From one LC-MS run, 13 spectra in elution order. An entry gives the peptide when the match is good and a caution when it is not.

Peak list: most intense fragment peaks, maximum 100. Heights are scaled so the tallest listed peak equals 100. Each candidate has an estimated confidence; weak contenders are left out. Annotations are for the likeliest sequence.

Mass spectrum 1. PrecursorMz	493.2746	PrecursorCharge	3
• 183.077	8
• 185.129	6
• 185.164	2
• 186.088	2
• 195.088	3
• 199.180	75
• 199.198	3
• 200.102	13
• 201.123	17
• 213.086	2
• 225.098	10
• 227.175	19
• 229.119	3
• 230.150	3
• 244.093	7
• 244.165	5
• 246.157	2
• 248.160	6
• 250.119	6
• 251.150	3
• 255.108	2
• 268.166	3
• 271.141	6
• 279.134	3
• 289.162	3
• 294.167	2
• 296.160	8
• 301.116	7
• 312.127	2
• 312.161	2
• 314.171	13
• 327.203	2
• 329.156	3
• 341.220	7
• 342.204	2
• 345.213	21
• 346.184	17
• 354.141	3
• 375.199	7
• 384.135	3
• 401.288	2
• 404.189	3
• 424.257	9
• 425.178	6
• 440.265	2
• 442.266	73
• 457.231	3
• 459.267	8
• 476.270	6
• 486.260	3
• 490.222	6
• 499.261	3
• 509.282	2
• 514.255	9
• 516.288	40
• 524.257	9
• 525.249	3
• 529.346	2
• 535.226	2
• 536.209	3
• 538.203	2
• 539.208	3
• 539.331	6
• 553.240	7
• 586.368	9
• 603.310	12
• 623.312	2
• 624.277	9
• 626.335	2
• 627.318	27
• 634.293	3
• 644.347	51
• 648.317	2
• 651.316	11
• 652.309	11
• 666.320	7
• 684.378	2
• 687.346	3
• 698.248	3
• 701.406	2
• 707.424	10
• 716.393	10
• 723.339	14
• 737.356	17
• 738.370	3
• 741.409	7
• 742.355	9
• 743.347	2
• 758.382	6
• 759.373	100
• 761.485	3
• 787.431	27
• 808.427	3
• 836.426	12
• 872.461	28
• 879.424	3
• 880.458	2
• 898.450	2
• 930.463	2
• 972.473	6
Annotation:
* 248.160 = y2 +TK
* 345.213 = y3 +P
* 442.266 = y4 +P
* 741.409 = y7 +EAV
* 201.123 = b2 +SL
* 230.150 = y2-H2O
* 327.203 = y3-H2O
* 424.257 = y4-H2O
Candidate: SLLAQSHEAVPPTK [90%]
From protein: Uncharacterized protein (LMXM_29_0900, E9B0L9); Organism: Leishmania mexicana; Order taken from the database: S1-L2, L3-H7, E8-V10, T13-K14

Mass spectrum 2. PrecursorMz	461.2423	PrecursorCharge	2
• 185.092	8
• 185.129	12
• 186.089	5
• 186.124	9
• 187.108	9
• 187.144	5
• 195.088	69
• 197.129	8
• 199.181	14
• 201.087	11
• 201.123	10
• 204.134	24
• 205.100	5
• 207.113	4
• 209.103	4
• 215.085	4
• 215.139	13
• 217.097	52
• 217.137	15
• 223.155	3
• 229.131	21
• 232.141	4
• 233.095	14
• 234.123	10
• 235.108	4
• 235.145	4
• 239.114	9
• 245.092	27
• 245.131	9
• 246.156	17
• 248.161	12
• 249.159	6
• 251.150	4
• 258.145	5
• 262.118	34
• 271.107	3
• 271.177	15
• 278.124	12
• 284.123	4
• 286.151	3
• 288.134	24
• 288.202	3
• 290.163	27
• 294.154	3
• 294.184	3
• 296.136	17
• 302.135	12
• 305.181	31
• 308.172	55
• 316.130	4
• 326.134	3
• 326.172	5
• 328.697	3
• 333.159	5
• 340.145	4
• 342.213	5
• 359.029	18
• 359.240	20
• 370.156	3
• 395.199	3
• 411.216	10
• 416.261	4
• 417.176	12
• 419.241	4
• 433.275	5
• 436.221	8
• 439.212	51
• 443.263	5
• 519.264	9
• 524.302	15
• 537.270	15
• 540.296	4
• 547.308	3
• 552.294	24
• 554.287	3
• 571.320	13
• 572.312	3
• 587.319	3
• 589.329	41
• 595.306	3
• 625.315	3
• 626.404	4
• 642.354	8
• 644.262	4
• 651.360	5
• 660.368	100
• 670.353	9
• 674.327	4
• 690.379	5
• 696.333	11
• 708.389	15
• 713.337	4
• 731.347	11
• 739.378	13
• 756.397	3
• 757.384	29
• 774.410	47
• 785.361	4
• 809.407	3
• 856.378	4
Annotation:
* 246.156 = y2 +AR
* 359.240 = y3 +L
* 589.329 = y5 +ET
* 660.368 = y6 +A
* 774.410 = y7 +N
* 262.118 = b2 +FN
* 333.159 = b3 +A
* 229.131 = y2-NH3
* 342.213 = y3-NH3
* 443.263 = y4-NH3
* 571.320 = y5-H2O
* 642.354 = y6-H2O
* 756.397 = y7-H2O
* 757.384 = y7-NH3
* 245.092 = b2-NH3
* 316.130 = b3-NH3
* 234.123 = a2
* 284.123 = int. AET-H2O
* 302.135 = int. AET
Candidate: FNAETLAR [99%]
From protein: Fructose-bisphosphate aldolase (LMXM_36_1260, E9ASP6); Organism: Leishmania mexicana; Order taken from the database: E4-T5, A7-R8

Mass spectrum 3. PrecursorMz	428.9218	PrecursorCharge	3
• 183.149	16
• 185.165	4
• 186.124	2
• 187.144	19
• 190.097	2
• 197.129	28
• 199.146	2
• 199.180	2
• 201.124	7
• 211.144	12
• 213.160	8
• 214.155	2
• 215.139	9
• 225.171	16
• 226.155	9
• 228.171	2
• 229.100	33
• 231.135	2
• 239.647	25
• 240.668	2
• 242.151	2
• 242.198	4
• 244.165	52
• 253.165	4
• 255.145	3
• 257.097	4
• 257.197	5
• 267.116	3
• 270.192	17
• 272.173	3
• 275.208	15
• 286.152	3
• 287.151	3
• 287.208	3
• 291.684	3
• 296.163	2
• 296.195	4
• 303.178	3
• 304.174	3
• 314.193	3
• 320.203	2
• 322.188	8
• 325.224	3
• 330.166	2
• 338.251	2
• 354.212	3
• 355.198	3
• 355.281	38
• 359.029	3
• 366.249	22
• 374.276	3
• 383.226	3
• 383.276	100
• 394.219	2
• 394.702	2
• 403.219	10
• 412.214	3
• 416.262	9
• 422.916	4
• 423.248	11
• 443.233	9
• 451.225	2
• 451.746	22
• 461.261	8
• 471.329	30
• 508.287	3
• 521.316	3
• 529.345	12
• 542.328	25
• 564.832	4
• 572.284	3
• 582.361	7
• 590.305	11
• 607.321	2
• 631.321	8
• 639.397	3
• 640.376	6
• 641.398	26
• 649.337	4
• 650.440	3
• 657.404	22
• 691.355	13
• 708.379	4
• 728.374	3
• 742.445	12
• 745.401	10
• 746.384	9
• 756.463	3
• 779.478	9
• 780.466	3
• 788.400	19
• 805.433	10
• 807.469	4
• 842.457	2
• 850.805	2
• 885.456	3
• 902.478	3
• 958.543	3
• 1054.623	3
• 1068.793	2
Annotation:
* 239.647 = y3++ +FRR
* 607.321 = y4 +E
* 304.174 = y4++
* 708.379 = y5 +T
* 805.433 = y6 +P
* 403.219 = y6++
* 902.478 = y7 +P
* 451.746 = y7++
* 508.287 = y8++ +I
* 564.832 = y9++ +L
* 270.192 = b2 +RL
* 383.276 = b3 +I
* 240.668 = b4++ +P
* 807.469 = b7 +PTE
* 314.193 = y2-NH3
* 461.261 = y3-NH3
* 231.135 = y3-NH3++
* 590.305 = y4-NH3
* 691.355 = y5-NH3
* 788.400 = y6-NH3
* 394.219 = y6-H2O++
* 394.702 = y6-NH3++
* 885.456 = y7-NH3
* 443.233 = y7-NH3++
* 253.165 = b2-NH3
* 366.249 = b3-NH3
* 242.198 = a2
* 355.281 = a3
* 779.478 = a7
* 422.916 = precursor-H2O+++
* 423.248 = precursor-NH3+++
* 183.149 = int. IP-CO
* 211.144 = int. IP
* 296.163 = int. PPT
* 631.321 = int. PTEFR
* 728.374 = int. PPTEFR
Candidate: RLIPPTEFRR [99%]
From protein: Uncharacterized protein (LMXM_25_2200, E9AXV4); Organism: Leishmania mexicana; Order taken from the database: F8-R10

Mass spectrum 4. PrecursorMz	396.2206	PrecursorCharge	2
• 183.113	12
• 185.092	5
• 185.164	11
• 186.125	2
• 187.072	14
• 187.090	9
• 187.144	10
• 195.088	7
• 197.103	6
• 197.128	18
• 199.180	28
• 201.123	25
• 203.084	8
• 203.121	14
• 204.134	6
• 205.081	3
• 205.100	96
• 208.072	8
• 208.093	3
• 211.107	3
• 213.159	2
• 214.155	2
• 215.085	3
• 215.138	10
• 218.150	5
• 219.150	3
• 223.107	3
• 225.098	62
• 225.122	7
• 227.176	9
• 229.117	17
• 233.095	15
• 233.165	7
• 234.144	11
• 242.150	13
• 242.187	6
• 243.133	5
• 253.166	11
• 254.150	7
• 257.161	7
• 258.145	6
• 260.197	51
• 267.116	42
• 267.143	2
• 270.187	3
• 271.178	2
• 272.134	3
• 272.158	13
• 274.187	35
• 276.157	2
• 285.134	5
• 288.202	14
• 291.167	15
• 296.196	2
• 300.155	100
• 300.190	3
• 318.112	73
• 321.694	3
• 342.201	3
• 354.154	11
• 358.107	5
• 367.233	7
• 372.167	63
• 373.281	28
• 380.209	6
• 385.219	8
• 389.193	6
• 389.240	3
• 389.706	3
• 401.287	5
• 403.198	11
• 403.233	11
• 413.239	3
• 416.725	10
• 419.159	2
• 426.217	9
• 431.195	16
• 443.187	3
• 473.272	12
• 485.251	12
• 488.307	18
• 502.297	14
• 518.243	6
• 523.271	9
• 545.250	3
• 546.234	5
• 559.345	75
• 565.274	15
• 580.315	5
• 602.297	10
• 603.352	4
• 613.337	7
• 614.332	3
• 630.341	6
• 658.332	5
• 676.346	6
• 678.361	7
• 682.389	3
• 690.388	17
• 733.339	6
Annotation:
* 260.197 = y2 +IK
* 373.281 = y3 +L
* 488.307 = y4 +D
* 559.345 = y5 +A
* 690.388 = y6 +M
* 233.095 = b2 +TM
* 419.159 = b4 +AD
* 242.187 = y2-H2O
* 215.085 = b2-H2O
* 205.100 = a2
* 300.155 = int. ADL
* 318.112 = int. MAD
* 342.201 = int. DLI
* 413.239 = int. ADLI
* 431.195 = int. MADL
Candidate: TMADLIK [99%]
From protein: Phosphatidylinositol 4-phosphate 5-kinase (LMXM_05_1080, E9AKL5); Organism: Leishmania mexicana; Order taken from the database: I6-K7
Further peaks fit a co-eluting peptide: SHFIPTVEVR, 3+, precursor 395.55. Ions: b2 225.098, y2 274.187, b3 372.167, y3 403.233, b4 485.251, y4 502.297

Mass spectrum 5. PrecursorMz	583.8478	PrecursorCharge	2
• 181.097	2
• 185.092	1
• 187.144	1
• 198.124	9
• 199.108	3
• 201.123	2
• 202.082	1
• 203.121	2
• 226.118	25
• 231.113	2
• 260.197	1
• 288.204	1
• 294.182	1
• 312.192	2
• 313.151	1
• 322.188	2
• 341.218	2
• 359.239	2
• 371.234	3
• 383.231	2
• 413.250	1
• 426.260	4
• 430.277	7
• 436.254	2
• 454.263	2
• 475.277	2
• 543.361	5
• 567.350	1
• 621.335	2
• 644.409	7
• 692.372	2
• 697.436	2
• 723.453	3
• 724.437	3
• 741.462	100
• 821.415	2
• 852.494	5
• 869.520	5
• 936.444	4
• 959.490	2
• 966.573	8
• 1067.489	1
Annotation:
* 288.204 = y2 +LR
* 359.239 = y3 +A
* 430.277 = y4 +A
* 543.361 = y5 +I
* 644.409 = y6 +T
* 741.462 = y7 +P
* 371.234 = y7++
* 869.520 = y8 +Q
* 966.573 = y9 +P
* 201.123 = b2 +LS
* 413.250 = y4-NH3
* 723.453 = y7-H2O
* 724.437 = y7-NH3
* 852.494 = y8-NH3
* 426.260 = y8-H2O++
* 475.277 = y9-NH3++
* 181.097 = int. PT-H2O
* 185.092 = int. SP
* 198.124 = int. PQ-CO
* 199.108 = int. PT
* 226.118 = int. PQ
* 294.182 = int. PTI-H2O
* 312.192 = int. PTI
* 313.151 = int. SPQ
* 383.231 = int. PTIA
* 454.263 = int. PTIAA
* 567.350 = int. PTIAAL
Candidate: LSPQPTIAALR [99%]
From protein: Uncharacterized protein (LMXM_22_1280, E9AVW0); Organism: Leishmania mexicana; Order taken from the database: L1-S2, L10-R11

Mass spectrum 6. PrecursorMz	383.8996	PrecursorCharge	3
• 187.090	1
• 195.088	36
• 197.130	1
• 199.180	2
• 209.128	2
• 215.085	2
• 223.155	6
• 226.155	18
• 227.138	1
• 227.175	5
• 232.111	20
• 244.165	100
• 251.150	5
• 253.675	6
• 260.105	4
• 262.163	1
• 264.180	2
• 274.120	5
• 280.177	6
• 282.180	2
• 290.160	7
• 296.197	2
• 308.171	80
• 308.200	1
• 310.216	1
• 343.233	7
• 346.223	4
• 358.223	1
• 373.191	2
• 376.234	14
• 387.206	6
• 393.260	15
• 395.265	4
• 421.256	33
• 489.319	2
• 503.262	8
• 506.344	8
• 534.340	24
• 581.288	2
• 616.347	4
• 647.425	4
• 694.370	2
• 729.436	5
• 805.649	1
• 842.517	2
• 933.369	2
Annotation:
* 244.165 = y2 +PK
* 343.233 = y3 +V
* 503.262 = y4 +C(cam)
* 616.347 = y5 +I
* 729.436 = y6 +L
* 842.517 = y7 +I
* 308.171 = b3 +LGH
* 421.256 = b4 +I
* 534.340 = b5 +L
* 647.425 = b6 +I
* 226.155 = y2-H2O
* 227.138 = y2-NH3
* 290.160 = b3-H2O
* 280.177 = a3
* 393.260 = a4
* 506.344 = a5
* 195.088 = int. GH
* 197.130 = int. VP
* 199.180 = int. IL-CO
* 223.155 = int. HI-CO
* 227.175 = int. IL
* 232.111 = int. C(cam)V-CO
* 251.150 = int. HI
* 260.105 = int. C(cam)V
* 274.120 = int. IC(cam)
* 373.191 = int. IC(cam)V
* 387.206 = int. LIC(cam)
Candidate: LGHILIC(cam)VPK [99%]
From protein: C2 domain-containing protein (LMXM_14_1440, E9APZ2); Organism: Leishmania mexicana; Order taken from the database: L1-H3, P9-K10

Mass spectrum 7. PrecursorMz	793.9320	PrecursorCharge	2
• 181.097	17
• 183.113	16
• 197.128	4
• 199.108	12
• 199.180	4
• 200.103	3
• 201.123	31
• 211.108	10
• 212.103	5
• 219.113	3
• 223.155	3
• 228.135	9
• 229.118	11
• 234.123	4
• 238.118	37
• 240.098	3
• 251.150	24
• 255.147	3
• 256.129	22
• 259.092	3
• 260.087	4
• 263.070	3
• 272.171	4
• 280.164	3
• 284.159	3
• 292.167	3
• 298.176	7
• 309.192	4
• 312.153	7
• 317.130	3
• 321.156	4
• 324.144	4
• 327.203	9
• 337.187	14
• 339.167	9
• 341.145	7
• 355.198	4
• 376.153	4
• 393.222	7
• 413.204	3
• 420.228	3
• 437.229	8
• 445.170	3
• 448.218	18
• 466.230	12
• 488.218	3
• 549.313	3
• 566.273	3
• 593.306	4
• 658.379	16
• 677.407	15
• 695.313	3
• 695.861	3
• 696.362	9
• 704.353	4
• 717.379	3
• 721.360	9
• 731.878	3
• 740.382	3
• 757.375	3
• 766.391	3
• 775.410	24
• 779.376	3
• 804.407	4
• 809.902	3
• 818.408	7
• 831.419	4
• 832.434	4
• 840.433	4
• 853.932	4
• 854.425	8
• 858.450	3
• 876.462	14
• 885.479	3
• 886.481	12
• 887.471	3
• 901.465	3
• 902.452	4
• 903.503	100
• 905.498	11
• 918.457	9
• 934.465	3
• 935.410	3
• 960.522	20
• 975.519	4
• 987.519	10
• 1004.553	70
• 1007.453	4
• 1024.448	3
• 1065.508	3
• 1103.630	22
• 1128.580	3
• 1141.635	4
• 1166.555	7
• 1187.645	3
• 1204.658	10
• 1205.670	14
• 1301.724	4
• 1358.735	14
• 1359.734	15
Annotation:
* 677.407 = y5
* 903.503 = y7 +PE
* 1004.553 = y8 +T
* 1103.630 = y9 +V
* 1204.658 = y10 +T
* 1301.724 = y11 +P
* 1358.735 = y12 +G
* 229.118 = b2 +EV
* 885.479 = y7-H2O
* 886.481 = y7-NH3
* 987.519 = y8-NH3
* 1187.645 = y10-NH3
* 211.108 = b2-H2O
* 466.230 = b5-H2O
* 1007.453 = b10-NH3
* 201.123 = a2
* 238.118 = int. GPT-H2O
* 256.129 = int. GPT
* 280.164 = int. PTV-H2O
* 298.176 = int. PTV
* 341.145 = int. PEN
* 355.198 = int. VGPT
* 1205.670 = y10 13C
* 1359.734 = y12 13C
Candidate: EVGPTVTPENFLRK [99%]
From protein: Enkurin domain-containing protein (LMXM_24_0100, E9AWK0); Organism: Leishmania mexicana; Order taken from the database: E1-V2, P8-E9, N10-K14

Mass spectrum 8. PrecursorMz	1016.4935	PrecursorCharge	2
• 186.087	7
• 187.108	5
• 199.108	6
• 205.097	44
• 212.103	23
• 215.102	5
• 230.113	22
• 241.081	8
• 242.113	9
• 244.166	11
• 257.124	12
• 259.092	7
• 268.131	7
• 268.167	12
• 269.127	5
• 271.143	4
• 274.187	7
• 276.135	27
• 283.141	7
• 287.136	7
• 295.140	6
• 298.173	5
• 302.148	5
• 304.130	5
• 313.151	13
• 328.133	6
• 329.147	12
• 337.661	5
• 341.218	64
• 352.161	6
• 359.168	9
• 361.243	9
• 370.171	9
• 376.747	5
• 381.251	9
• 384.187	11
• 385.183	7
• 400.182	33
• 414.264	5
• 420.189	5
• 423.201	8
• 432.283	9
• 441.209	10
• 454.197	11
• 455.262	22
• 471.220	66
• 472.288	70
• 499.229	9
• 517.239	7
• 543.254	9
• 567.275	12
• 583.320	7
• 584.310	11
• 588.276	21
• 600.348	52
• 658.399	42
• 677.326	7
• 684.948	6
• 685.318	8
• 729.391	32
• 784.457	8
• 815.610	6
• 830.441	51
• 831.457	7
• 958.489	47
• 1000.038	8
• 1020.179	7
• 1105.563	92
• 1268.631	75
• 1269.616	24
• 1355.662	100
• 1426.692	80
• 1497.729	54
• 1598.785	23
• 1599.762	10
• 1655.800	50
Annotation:
* 274.187 = y2 +VR
* 472.288 = y4 +PT
* 600.348 = y5 +Q
* 729.391 = y6 +E
* 830.441 = y7 +T
* 958.489 = y8 +Q
* 1105.563 = y9 +F
* 1268.631 = y10 +Y
* 1355.662 = y11 +S
* 1426.692 = y12 +A
* 1497.729 = y13 +A
* 1598.785 = y14 +T
* 1655.800 = y15 +G
* 205.097 = b2 +FG
* 276.135 = b3 +A
* 677.326 = b8
* 455.262 = y4-NH3
* 583.320 = y5-NH3
* 359.168 = b4-H2O
* 517.239 = b6-H2O
* 588.276 = b7-H2O
* 199.108 = int. PT
* 212.103 = int. QT-H2O
* 230.113 = int. QT
* 287.136 = int. GATG
Candidate: FGATGTAASYFQTEQPTVR [99%]
From protein: EFHB C-terminal EF-hand domain-containing protein (LMXM_36_3330, E9ATB2); Organism: Leishmania mexicana; Order taken from the database: F1-G2, P16-T17, V18-R19

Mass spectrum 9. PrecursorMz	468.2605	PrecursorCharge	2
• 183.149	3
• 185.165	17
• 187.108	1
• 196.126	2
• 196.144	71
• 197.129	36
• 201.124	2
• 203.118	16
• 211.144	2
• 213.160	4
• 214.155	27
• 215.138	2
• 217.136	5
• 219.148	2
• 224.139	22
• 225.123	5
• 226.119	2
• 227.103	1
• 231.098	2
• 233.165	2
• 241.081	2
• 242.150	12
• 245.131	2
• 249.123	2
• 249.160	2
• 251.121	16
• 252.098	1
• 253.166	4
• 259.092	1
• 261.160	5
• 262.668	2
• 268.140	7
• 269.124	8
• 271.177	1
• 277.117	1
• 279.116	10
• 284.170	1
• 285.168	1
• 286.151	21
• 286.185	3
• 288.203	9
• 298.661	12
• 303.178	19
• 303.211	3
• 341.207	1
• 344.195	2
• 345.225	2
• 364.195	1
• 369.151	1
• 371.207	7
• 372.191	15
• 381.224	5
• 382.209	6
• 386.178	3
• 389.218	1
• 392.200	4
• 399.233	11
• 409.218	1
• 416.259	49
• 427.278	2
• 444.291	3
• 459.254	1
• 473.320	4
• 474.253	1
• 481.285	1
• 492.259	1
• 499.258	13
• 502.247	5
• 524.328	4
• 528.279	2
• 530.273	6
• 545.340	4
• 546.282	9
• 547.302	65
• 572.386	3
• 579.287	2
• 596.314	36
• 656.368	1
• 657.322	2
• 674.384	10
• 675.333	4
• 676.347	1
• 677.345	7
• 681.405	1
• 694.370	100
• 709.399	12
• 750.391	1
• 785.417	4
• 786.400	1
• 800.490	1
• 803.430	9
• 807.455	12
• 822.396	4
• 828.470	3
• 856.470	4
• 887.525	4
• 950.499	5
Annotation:
* 303.178 = y2 +QR
* 416.259 = y3 +L
* 547.302 = y4 +M
* 694.370 = y5 +F
* 807.455 = y6 +L
* 242.150 = b2 +QL
* 389.218 = b3 +F
* 285.168 = y2-H2O
* 286.151 = y2-NH3
* 399.233 = y3-NH3
* 530.273 = y4-NH3
* 677.345 = y5-NH3
* 224.139 = b2-H2O
* 225.123 = b2-NH3
* 371.207 = b3-H2O
* 372.191 = b3-NH3
* 502.247 = b4-H2O
* 214.155 = a2
* 459.254 = precursor-H2O++
* 217.136 = int. ML-CO
* 233.165 = int. LF-CO
* 245.131 = int. ML
* 251.121 = int. FM-CO
* 261.160 = int. LF
* 279.116 = int. FM
* 392.200 = int. LFM
Candidate: QLFMLQR [99%]
From protein: Flagellar protofilament ribbon protein-like protein (LMXM_10_1190, E9ANC9); Organism: Leishmania mexicana; Order taken from the database: Q6-R7

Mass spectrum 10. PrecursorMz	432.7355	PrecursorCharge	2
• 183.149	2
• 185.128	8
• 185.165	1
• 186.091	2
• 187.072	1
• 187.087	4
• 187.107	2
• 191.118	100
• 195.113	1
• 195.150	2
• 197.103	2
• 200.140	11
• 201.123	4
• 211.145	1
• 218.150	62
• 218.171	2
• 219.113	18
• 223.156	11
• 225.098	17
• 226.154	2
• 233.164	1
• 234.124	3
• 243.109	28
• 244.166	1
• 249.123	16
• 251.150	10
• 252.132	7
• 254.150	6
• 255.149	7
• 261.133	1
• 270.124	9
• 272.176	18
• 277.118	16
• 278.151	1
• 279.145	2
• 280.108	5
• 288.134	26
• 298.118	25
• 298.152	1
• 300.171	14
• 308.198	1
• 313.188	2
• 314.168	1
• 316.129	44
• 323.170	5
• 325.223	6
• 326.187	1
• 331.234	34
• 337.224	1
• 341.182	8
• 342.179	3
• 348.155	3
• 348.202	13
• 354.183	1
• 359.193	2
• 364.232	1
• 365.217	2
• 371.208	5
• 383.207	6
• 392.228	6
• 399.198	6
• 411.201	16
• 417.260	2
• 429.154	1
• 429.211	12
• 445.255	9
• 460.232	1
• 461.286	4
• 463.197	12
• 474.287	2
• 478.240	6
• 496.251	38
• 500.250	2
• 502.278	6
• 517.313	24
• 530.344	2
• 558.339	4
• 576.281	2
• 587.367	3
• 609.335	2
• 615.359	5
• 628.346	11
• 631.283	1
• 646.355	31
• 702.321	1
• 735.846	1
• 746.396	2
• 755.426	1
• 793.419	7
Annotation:
* 218.150 = y2 +AK
* 331.234 = y3 +L
* 517.313 = y4 +W
* 646.355 = y5 +E
* 793.419 = y6 +F
* 219.113 = b2 +AF
* 348.155 = b3 +E
* 200.140 = y2-H2O
* 201.123 = y2-NH3
* 628.346 = y5-H2O
* 191.118 = a2
* 371.208 = int. WLA
* 411.201 = int. EWL-H2O
* 429.211 = int. EWL
* 463.197 = int. FEW
* 500.250 = int. EWLA
* 576.281 = int. FEWL
Candidate: AFEWLAK [99%]
From protein: Small GTP-binding protein Rab11 (LMXM_10_0910, E9ANA1); Organism: Leishmania mexicana; Order taken from the database: A6-K7

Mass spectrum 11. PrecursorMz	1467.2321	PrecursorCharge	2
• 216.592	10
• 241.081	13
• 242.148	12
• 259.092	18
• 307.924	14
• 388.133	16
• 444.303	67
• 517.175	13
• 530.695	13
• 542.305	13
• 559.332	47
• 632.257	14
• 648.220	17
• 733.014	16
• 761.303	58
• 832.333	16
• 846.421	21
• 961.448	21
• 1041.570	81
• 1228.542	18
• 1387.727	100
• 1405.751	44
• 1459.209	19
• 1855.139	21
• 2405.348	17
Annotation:
* 444.303 = y3 +LRR
* 559.332 = y4 +D
* 632.257 = b5
* 761.303 = b6 +E
* 542.305 = y4-NH3
* 1387.727 = y12-NH3
* 1228.542 = b11-H2O
* 241.081 = int. EE-H2O
* 259.092 = int. EE
* 388.133 = int. EEE
* 517.175 = int. EEEE
Candidate: IMEEEELAETAPSVPPPPQTIDDLRR [60%] or another sequence or form [40%]

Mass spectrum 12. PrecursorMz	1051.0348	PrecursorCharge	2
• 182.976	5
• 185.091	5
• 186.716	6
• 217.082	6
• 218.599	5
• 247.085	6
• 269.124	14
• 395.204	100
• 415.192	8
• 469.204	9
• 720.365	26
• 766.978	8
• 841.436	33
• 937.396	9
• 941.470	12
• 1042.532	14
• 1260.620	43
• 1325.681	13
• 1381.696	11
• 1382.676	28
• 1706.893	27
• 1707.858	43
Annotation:
* 395.204 = y3 +YGR
* 720.365 = y6 +PLD
* 1260.620 = y11
* 415.192 = b3 +ERE
* 841.436 = b7
* 1381.696 = b12
* 269.124 = b2-NH3
* 469.204 = b4-NH3
* 1042.532 = precursor-NH3++
Candidate: EREALLEPVETNPLDYGR [60%] or another sequence or form [40%]

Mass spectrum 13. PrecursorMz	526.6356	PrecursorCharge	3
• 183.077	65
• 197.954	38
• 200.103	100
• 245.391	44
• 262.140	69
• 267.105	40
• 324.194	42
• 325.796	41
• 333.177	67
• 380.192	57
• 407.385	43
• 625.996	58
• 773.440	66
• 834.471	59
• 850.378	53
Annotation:
* 262.140 = y2 +DK
* 333.177 = y3 +A
* 773.440 = y7
* 200.103 = b2 +AQ
* 183.077 = b2-NH3
* 380.192 = int. LEH
Candidate: AQLLEHLVELVADK [90%]
From protein: Paraflagellar rod protein 2C (LMXM_16_1430, E9AQV6); Organism: Leishmania mexicana; Order taken from the database: A1-Q2, L3-L7, V8-V11, D13-K14

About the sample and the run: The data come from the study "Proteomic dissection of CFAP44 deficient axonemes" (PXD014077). The sample was sourced from Leishmania mexicana MHOM/GT/2001/U1103. Sample details: strain: MHOM/GT/2001/U1103 Cas9 T7; material: flagellar skeletons (axonemes) of promastigotes; genotype: parental (Cas9 T7); extract: detergent- and salt-insoluble flagellar skeleton fraction. Protease: trypsin. Peptides were fragmented with HCD and the spectra were recorded on Q Exactive.